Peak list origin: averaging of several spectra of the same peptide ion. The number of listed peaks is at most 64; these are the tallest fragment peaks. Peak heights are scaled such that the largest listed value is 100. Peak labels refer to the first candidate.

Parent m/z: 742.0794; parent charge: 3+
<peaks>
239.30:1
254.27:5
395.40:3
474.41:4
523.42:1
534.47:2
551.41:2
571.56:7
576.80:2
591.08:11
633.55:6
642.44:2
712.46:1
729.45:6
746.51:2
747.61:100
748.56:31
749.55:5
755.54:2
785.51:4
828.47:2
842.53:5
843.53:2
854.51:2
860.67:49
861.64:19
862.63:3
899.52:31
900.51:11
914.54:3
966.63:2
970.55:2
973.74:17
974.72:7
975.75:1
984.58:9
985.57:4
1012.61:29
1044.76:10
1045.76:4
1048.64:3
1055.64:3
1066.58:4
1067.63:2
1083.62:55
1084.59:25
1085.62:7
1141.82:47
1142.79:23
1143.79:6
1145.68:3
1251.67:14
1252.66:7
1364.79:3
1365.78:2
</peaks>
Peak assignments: 633.55: y5, 747.61: y7 +GG, 860.67: y8 +L, 973.74: y9 +I, 1044.76: y10 +A, 1141.82: y11 +P, 571.56: y11²⁺, 785.51: b8, 899.52: b9 +N, 1012.61: b10 +I, 1083.62: b11 +A, 591.08: b12²⁺ +P, 1251.67: b13 +A, 1364.79: b14 +I, 1066.58: b11-NH3, 642.44: a7, 748.56: y7 M+1, 861.64: y8 M+1, 900.51: b9 M+1, 974.72: y9 M+1, 1045.76: y10 M+1, 1067.63: b11-NH3 M+1, 1084.59: b11 M+1, 1142.79: y11 M+1, 1252.66: b13 M+1, 1365.78: b14 M+1
Proposed peptides:
1. AVSGFHADNIAPAILGGFVLVR (fairly high)
Formula: C103H162N28O27
Calculated mass: 2223.2164 Da
Matched intensity: 85%
Cleavages seen: 9 of 21

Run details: The sample originates from Zea mays. Precursors were fragmented using HCD. Fragment masses are of low resolution, good to about 0.5 m/z.